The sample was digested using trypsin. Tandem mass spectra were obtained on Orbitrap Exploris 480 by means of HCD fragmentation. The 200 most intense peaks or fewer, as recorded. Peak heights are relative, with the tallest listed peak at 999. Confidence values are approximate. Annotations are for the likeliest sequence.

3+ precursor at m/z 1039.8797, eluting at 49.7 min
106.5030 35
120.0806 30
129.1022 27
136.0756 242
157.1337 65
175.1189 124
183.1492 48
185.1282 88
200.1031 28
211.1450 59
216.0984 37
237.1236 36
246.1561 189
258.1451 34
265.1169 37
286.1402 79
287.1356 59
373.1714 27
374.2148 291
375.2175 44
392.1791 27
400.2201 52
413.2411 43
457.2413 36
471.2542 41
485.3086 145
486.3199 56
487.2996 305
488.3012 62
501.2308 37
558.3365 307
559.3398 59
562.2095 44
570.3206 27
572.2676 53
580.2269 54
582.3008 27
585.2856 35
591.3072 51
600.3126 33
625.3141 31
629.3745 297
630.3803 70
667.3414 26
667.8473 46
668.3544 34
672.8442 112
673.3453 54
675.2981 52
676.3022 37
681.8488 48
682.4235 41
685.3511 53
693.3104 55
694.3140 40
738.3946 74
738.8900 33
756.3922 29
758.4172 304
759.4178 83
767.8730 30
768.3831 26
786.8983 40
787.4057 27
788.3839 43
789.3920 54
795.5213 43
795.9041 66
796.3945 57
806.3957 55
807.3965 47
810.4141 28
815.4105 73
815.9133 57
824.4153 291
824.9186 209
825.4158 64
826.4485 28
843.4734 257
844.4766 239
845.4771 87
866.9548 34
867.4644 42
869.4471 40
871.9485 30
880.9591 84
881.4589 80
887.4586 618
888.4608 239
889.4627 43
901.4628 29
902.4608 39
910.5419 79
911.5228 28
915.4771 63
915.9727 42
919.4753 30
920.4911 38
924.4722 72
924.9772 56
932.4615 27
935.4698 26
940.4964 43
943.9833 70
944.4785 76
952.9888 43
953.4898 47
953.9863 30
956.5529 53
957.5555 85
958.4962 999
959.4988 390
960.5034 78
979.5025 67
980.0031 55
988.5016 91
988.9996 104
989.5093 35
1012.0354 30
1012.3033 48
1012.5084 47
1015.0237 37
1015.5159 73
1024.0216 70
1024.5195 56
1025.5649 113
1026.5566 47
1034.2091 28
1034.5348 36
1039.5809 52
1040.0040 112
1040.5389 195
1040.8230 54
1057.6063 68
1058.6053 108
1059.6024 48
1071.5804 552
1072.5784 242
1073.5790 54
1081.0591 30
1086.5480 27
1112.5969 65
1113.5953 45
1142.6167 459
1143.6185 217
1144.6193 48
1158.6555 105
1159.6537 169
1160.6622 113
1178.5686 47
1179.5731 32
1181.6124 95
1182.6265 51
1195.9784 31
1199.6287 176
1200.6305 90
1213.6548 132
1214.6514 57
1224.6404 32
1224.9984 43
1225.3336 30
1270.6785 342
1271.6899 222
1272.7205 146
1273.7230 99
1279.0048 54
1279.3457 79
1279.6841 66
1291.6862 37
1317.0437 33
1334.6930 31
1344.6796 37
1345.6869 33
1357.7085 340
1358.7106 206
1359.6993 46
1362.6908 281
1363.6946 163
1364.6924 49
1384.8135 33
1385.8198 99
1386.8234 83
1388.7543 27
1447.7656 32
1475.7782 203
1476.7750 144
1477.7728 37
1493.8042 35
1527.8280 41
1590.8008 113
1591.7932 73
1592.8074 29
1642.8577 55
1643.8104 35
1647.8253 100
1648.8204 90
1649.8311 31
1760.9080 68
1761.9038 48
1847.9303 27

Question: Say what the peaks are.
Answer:
  136.0756 Y immonium
  157.1337 a2
  175.1189 y1
  185.1282 b2
  200.1031 internal-QA
  216.0984 internal-SGA
  246.1561 y2
  258.1451 internal-GLS
  286.1402 internal-IDG
  287.1356 internal-SGAA
  373.1714 internal-DGLS
  374.2148 y3
  375.2175 y3 isotope
  392.1791 internal-YID
  413.2411 b4
  487.2996 y4
  488.3012 y4 isotope
  558.3365 y5
  559.3398 y5 isotope
  591.3072 b11-H2O 2+
  600.3126 b11 2+
  629.3745 y6
  630.3803 y6 isotope
  672.8442 b12-H2O 2+
  673.3453 b12-H2O 2+ isotope
  681.8488 b12 2+
  682.4235 b6
  738.3946 b13 2+
  738.8900 b13 2+ isotope
  758.4172 y7
  759.4178 y7 isotope
  786.8983 b14-H2O 2+
  787.4057 b14-H2O 2+ isotope
  795.9041 b14 2+
  815.4105 b15-H2O 2+
  815.9133 b15-H2O 2+ isotope
  824.4153 b15 2+
  824.9186 b15 2+ isotope
  825.4158 b15 2+ 2nd isotope
  869.4471 y8-H2O
  871.9485 b16-H2O 2+
  880.9591 b16 2+
  881.4589 b16 2+ isotope
  887.4586 y8
  888.4608 y8 isotope
  889.4627 y8 2nd isotope
  910.5419 b8
  915.4771 b17-H2O 2+
  915.9727 b17-H2O 2+ isotope
  924.4722 b17 2+
  924.9772 b17 2+ isotope
  943.9833 b18-H2O 2+
  944.4785 b18-H2O 2+ isotope
  952.9888 b18 2+
  953.4898 b18 2+ isotope
  953.9863 b18 2+ 2nd isotope
  958.4962 y9
  959.4988 y9 isotope
  960.5034 y9 2nd isotope
  979.5025 b19-H2O 2+
  980.0031 b19-H2O 2+ isotope
  988.5016 b19 2+
  988.9996 b19 2+ isotope
  989.5093 b19 2+ 2nd isotope
  1015.0237 b20-H2O 2+
  1015.5159 b20-NH3 2+
  1024.0216 b20 2+
  1024.5195 b20 2+ isotope
  1025.5649 b9
  1071.5804 y10
  1072.5784 y10 isotope
  1073.5790 y10 2nd isotope
  1112.5969 b10
  1113.5953 b10 isotope
  1142.6167 y11
  1143.6185 y11 isotope
  1144.6193 y11 2nd isotope
  1181.6124 b11-H2O
  1199.6287 b11
  1200.6305 b11 isotope
  1213.6548 y12
  1214.6514 y12 isotope
  1270.6785 y13
  1271.6899 y13 isotope
  1334.6930 a12
  1344.6796 b12-H2O
  1345.6869 b12-H2O isotope
  1357.7085 y14
  1358.7106 y14 isotope
  1362.6908 b12
  1363.6946 b12 isotope
  1364.6924 b12 2nd isotope
  1475.7782 b13
  1476.7750 b13 isotope
  1477.7728 b13 2nd isotope
  1590.8008 b14
  1591.7932 b14 isotope
  1592.8074 b14 2nd isotope
  1647.8253 b15
  1648.8204 b15 isotope
  1649.8311 b15 2nd isotope
  1760.9080 b16
  1761.9038 b16 isotope
  1847.9303 b17

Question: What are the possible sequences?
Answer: ALLDLRLDDSSYIDGLSGAALAEEAALQAR (confident, 99%)
Probably co-isolated: TYADEILLTTLPNFPQLK, 2+, precursor 1039.07. Ions: b2 265.1169, y4 485.3086, b5 580.2269, b6 693.3104, b7 806.3957, y7 843.4734, b8 919.4753, y8 956.5529, y9 1057.6063, y10 1158.6555, y12 1384.8135